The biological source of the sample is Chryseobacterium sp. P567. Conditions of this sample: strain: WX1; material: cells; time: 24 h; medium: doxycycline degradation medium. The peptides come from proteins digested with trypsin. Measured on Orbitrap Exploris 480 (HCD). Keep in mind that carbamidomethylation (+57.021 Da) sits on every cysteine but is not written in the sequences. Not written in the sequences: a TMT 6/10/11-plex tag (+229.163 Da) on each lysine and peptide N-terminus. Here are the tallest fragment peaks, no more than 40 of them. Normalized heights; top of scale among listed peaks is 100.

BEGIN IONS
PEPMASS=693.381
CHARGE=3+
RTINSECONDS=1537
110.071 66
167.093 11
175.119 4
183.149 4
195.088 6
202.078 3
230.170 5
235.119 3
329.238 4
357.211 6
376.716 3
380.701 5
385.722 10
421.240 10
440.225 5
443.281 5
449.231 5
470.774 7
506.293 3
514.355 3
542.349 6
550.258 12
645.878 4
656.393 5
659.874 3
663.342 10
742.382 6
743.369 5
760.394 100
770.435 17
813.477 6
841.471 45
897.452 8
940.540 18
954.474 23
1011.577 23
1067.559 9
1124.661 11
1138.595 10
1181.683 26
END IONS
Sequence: VNVNGGAVALGHPLGSSGSR, 65% / VNVNGGAVAIGHPLGSSGSR, 35%
The sequence fits with Ile and with Leu.
Measured neutral mass: 2077.121 Da
Labelled peaks for the first candidate: 175.12 y1, 550.26 y6, 663.34 y7, 760.39 y8, 380.70 y8^2+, 897.45 y9, 449.23 y9^2+, 954.47 y10, 1067.56 y11, 1138.60 y12, 329.24 b1, 443.28 b2, 542.35 b3, 656.39 b4, 770.44 b6, 841.47 b7, 940.54 b8, 1011.58 b9, 1124.66 b10, 1181.68 b11, 659.87 b12^2+, 742.38 y8-18, 743.37 y8-17, 440.23 y9-18^2+, 514.36 a3, 813.48 a7, 167.09 int. GH-28, 195.09 int. GH, 235.12 int. HP, 110.07 immonium H, 230.17 tag ion